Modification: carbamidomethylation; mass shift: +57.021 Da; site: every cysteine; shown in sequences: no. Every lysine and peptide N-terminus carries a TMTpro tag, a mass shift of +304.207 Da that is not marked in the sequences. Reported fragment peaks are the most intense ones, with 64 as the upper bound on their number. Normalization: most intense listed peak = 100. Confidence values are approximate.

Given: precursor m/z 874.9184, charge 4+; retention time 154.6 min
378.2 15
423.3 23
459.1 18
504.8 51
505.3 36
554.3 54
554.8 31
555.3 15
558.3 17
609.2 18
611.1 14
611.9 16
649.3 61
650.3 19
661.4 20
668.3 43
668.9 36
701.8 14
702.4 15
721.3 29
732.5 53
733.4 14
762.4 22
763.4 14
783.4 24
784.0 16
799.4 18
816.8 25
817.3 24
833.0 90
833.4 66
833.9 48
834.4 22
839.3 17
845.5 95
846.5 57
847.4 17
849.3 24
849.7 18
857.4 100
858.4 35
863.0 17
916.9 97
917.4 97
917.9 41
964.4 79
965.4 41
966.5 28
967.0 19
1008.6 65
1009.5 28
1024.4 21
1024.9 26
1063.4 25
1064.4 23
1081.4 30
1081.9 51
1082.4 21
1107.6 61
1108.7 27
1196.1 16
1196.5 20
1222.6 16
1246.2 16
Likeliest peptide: EQVALYVDLDDVAEDDPELVDSICENAR (confidence 99%)
PTMs: only the fixed ones | Molecular formula: C142[13C]7H235N35[15N]2O57S | Share of listed intensity explained: 42% | Bond coverage: 16 of 27 | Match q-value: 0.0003 | Order taken from the database: E1-V3, D11-V12, A13-E14, P17-L19, C24-R28
Peak identities:
y_5: 649.3
y_6: 762.4
y_7: 849.3
y_8: 964.4
y_9: 1063.4
y_12^2: 701.8
y_14^2: 816.8
y_16^2: 916.9
y_18^2: 1024.4
y_19^2: 1081.9
b_3: 661.4
b_4: 732.5
b_5: 845.5
b_6: 1008.6
b_7: 1107.6
b_8: 1222.6
y_5+i: 650.3
b_4+i: 733.4
y_6+i: 763.4
b_5+i: 846.5
y_8+i: 965.4
b_6+i: 1009.5
b_7+i: 1108.7

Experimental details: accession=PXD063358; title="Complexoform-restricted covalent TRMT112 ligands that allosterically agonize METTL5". Material from Homo sapiens was analysed. Conditions of this sample: strain: Ramos; material: cells; extract: streptavidin enrichment of probe-labelled proteins (protein-directed ABPP); method: TMT multiplex, MS3, Orbitrap; multiplexed conditions: DMSO or competitors FWG-1A, FWG-1B, FWG-2A, FWG-2B (50 µM, 3 h) followed by alkyne probes FWG-3A, FWG-3B, FWG-4A, FWG-4B (10 µM, 1 h); fraction: 03. The peptides result from digestion with trypsin. Fragmentation was carried out by CID. Fragments were measured at unit resolution, so match them within 0.5 m/z.